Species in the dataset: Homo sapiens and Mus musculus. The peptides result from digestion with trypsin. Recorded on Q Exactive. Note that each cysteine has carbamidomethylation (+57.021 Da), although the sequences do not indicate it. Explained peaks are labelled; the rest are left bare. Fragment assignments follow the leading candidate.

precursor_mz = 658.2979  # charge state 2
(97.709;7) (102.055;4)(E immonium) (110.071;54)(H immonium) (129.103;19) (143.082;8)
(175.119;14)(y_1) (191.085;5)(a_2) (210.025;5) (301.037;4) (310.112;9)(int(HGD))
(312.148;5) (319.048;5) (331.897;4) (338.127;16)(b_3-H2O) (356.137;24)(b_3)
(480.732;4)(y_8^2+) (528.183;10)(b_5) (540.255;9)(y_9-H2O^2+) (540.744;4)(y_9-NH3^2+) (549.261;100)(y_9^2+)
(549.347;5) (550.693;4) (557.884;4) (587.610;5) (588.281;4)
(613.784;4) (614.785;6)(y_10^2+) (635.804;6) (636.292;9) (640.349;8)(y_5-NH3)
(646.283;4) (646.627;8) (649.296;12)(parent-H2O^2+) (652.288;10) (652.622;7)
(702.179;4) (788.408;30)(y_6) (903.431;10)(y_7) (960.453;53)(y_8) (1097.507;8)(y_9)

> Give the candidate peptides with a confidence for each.
SMHGDMPQKER 0.99

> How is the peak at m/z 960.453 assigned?
The signal at m/z 960.453 corresponds to y_8, namely the last 8 residues (GDMPQKER), charge 1+.

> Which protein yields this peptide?
Eukaryotic initiation factor 4A-III (EIF4A3, P38919, Homo sapiens), residues 306 to 316; the same sequence is also encoded elsewhere (other genes: 3).